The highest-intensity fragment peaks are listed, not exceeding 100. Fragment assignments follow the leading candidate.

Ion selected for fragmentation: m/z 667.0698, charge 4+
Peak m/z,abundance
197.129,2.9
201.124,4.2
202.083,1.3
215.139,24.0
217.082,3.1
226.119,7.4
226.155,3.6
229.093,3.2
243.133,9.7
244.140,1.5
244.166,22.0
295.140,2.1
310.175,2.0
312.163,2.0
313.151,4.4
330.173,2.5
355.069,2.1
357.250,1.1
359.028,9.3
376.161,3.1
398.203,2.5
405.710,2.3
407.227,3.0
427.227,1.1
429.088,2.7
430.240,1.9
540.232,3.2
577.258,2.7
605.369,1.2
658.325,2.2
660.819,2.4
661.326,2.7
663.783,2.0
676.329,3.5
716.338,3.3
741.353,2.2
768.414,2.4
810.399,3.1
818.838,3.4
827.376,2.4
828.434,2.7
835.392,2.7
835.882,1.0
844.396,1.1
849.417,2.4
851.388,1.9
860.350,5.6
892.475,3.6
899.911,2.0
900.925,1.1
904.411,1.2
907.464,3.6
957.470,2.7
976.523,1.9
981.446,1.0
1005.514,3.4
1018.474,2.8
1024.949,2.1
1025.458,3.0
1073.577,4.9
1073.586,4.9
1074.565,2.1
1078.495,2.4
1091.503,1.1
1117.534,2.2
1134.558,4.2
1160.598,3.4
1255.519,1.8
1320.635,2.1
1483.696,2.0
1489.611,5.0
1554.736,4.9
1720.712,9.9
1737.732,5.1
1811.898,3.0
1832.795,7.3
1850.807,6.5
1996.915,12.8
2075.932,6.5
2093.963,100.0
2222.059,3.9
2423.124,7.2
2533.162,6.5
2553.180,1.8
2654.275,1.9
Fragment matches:
- y2, 244.166
- y3, 357.250
- y5, 605.369
- y6, 768.414
- y8, 976.523
- y9, 1073.577
- y10, 1160.598
- y11, 1320.635
- y11^2, 660.819
- y12, 1483.696
- y13, 1554.736
- y14^2, 835.392
- y15^2, 899.911
- y17, 1996.915
- y18, 2093.963
- y19, 2222.059
- y19^3, 741.353
- y21, 2423.124
- y22^3, 851.388
- b2, 243.133
- y2-H2O, 226.155
- y18-H2O, 2075.932
- a2, 215.139
- int SN, 202.083
- int ES, 217.082
- int SNKP, 427.227
- int PPTED, 540.232
- y11^2 isotope, 661.326
Leading candidate: LESNKPPTEDAYC(cam)SPHAYFTLPK
Assignment confidence: firm
Modified residues: carbamidomethylation on C13
Formula: C120H177N29O38S
Mass error: -1.1 ppm
Matched intensity: 56%
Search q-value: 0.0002
From protein: Protein PBN1 (SMACR_08100, A0A8S8ZMP2)
Location: 314-336
Taxon: Sordaria macrospora
Measured neutral mass: 2664.250 Da

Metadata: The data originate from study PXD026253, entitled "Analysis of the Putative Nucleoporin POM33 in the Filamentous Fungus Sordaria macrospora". In terms of species, the sample is from Sordaria macrospora. The sample: material: mycelium; medium: biomalt maize medium (BMM), liquid; time: 3 days growth; extract: anti-TagRFP-T pulldown, in-gel tryptic digest. Cleavage enzyme: trypsin. Measurements were performed with Q Exactive HF as the instrument. Charge deconvolution was applied to those fragments whose charge was readable.